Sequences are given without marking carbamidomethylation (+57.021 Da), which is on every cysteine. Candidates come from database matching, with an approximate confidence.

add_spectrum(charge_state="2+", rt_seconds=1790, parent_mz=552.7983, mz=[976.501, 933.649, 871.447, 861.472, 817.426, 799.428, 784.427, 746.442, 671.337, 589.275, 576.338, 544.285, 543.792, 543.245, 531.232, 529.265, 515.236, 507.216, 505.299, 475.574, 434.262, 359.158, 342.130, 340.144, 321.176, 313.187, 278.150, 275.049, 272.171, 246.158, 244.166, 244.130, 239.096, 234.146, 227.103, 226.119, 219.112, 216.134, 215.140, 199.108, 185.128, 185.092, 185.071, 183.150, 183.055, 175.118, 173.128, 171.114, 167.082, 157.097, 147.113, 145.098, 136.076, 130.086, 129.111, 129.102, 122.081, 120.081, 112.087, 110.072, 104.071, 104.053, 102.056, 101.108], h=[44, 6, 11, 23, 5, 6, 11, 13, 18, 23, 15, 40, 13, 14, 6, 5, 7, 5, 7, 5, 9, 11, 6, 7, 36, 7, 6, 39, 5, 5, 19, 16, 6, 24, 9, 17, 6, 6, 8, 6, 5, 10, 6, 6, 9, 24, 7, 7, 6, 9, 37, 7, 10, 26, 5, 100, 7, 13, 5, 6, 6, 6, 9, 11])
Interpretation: KDDGLAAISSK [99%]
PTMs: none | Molecular formula: C46H81N13O18 | Intensity explained: 61% | Bond coverage: 9 of 10 | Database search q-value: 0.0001 | Protein: Uncharacterized protein (AXG93_2508s1210, A0A176WDG1) | Taxon: Marchantia polymorpha | Observed mass: 1103.582 Da | Residues whose order the peaks leave open: G4-L5
Fragment annotation: y1-H2O (129.10), y10 (976.50), precursor-NH3²⁺ (544.29), y1 (147.11), y3 (321.18), y1-NH3 (130.09), y2 (234.15), y9 (861.47), b7 (671.34), b2-H2O (226.12), b2 (244.13), y6 (576.34), precursor-H2O²⁺ (543.79), y8 (746.44), b9 (871.45), b8 (784.43), b3 (359.16), a1 (101.11), y4 (434.26), b2-NH3 (227.10), y5 (505.30), int. GL (171.11), int. GLAA (313.19), a2 (216.13), b3-NH3 (342.13), b5 (529.27), int. LA (185.13)

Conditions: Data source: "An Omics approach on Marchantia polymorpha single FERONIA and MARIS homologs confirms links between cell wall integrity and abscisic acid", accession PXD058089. The biological source of the sample is Marchantia polymorpha. Sample details: run type: fraction series; material: thallus with rhizoids; pooled conditions: Tak-1, Tak-2, Mpfer-1, Mpmri-1; extract: strong cation exchange fractionation; fraction: SCX fraction 6. Proteins were proteolysed with trypsin. Fragmentation was carried out by HCD, with Q Exactive Plus as the instrument.